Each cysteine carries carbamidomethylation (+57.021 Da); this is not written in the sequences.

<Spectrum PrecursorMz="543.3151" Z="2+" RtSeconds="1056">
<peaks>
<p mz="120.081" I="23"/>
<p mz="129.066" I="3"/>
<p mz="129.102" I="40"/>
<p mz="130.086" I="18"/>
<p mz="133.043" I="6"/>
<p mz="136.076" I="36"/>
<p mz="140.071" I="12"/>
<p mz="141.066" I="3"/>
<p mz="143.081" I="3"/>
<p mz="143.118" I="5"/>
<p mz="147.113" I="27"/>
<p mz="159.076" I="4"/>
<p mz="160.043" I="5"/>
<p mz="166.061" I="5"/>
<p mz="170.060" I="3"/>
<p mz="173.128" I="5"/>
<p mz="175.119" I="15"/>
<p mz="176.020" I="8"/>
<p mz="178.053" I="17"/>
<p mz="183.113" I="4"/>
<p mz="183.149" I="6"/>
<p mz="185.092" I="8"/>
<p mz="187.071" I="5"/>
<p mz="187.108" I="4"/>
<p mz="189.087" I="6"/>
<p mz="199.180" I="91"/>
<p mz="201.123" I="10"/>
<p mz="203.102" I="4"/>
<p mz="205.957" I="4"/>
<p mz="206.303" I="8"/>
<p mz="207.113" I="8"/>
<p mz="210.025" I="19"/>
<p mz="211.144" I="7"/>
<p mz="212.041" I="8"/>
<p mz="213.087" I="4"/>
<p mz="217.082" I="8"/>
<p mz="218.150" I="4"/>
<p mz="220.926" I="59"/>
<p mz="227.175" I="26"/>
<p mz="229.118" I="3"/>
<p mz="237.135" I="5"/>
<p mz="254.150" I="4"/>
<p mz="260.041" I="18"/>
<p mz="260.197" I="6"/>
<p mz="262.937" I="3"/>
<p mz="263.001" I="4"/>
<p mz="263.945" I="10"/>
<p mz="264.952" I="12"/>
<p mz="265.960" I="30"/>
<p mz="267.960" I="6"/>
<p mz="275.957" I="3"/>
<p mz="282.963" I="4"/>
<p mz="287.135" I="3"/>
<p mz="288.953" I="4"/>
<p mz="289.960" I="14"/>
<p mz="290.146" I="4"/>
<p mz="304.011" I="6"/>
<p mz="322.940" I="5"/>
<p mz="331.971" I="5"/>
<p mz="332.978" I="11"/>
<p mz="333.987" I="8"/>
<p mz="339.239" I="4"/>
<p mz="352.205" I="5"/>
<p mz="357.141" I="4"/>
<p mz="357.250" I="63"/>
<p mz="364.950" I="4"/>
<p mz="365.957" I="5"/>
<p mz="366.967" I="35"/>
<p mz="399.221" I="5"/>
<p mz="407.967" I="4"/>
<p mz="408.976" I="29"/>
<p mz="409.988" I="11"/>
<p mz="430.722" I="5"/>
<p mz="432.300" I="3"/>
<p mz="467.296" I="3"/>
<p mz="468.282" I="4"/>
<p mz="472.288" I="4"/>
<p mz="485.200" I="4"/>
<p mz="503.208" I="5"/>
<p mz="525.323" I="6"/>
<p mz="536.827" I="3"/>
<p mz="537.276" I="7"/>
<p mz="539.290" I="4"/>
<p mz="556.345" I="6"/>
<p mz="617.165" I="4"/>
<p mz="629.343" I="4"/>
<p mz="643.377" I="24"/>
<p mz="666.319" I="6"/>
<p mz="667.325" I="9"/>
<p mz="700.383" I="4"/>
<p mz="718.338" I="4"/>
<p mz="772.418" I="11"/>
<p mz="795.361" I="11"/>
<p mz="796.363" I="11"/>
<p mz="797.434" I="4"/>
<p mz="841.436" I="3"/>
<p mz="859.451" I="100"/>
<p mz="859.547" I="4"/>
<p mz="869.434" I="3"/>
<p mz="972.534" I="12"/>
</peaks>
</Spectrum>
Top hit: LLSESAQPLK
Confidence in the match: 0.99
Chemical formula: C48H84N12O16
Precursor mass error: +2.6 ppm
Share of listed intensity explained: 39%
Cleavages seen: 8 of 9
Annotation: 859.451 y8, 199.180 a2, 357.250 y3, 129.102 y1-H2O, 147.113 y1, 227.175 b2, 643.377 y6, 130.086 y1-NH3, 972.534 y9, 772.418 y7, 260.197 y2, 556.345 y5, 468.282 y4-NH3, 339.239 y3-H2O, 287.135 SAQ internal, 467.296 y4-H2O, 841.436 y8-H2O

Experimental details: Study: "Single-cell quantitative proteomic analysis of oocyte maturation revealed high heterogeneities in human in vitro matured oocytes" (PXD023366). Source organism: Homo sapiens. Cleaved with trypsin. Spectra from Q Exactive HF, fragmentation method HCD.